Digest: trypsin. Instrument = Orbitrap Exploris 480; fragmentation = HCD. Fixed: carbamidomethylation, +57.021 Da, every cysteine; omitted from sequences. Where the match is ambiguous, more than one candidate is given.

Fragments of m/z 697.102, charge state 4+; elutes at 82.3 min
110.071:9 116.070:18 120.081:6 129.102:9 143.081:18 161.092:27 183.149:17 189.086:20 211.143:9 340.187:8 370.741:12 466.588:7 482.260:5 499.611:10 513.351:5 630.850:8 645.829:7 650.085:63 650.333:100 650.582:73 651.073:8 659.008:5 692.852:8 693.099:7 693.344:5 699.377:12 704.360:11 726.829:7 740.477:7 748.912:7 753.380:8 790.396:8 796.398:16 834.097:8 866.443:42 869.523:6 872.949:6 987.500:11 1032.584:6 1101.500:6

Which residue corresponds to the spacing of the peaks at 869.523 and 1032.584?
The separation is 163.061, consistent with tyrosine (Y) at residue mass 163.063.

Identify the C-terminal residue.
R, that is, arginine.

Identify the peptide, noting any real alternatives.
1. STPIEFHSFQDVHDLYEGGIKLPR, 99%

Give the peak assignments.
110.071 Imm-H | 120.081 Imm-F | 161.092 a2 | 189.086 b2 | 340.187 int(PIE) | 370.741 y7(2+) | 466.588 y12(3+) | 499.611 y13(3+) | 513.351 y4 | 630.850 y11(2+) | 650.085 y22(4+) | 650.333 y22(4+) isotope | 650.582 y22(4+) 2nd isotope | 692.852 parent-NH3(4+) | 693.099 parent-NH3(4+) isotope | 693.344 parent-NH3(4+) 2nd isotope | 699.377 y12(2+) | 704.360 y18(3+) | 740.477 y7 | 748.912 y13(2+) | 753.380 y19(3+) | 796.398 y20(3+) | 834.097 y21(3+) | 866.443 y22(3+) | 869.523 y8 | 987.500 y17(2+) | 1032.584 y9